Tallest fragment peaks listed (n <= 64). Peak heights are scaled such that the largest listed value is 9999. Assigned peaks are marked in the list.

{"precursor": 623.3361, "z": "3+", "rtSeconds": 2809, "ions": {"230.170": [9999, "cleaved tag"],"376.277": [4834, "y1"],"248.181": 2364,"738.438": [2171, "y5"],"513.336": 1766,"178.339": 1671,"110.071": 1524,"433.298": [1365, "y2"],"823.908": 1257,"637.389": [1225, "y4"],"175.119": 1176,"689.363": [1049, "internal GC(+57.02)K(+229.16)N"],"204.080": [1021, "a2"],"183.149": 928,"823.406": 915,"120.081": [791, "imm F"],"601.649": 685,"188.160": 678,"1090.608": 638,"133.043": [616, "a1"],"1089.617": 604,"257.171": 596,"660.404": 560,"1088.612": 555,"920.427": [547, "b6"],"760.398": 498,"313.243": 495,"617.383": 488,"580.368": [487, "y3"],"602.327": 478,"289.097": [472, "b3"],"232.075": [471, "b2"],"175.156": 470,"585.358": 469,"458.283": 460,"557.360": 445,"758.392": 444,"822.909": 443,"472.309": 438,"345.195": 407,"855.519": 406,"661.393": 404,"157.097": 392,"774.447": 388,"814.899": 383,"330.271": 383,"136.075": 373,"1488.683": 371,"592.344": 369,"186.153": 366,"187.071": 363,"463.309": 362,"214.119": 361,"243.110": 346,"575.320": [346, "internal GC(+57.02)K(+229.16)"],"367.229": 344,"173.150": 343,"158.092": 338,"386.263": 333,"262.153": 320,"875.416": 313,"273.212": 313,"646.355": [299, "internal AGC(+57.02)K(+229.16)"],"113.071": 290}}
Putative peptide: C(+57.02)AGC(+57.02)K(+229.16)NPITGFGK(+229.16)
Chance of being right: 99%
Also possible: nothing close
Mods: carbamidomethylation on C1, carbamidomethylation on C4, a TMT 6/10/11-plex tag on K5 and a TMT 6/10/11-plex tag on K13
Elemental formula: C75[13C]8H136N20[15N]2O22S2
Precursor mass error: +0.8 ppm
Observed mass: 1866.986 Da

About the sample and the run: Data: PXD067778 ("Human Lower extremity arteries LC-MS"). The sample was obtained from Homo sapiens. Sample details: material: lower extremity artery. Digestion was done with trypsin. Mass spectrometer: TripleTOF 5600. Fragmentation method: HCD.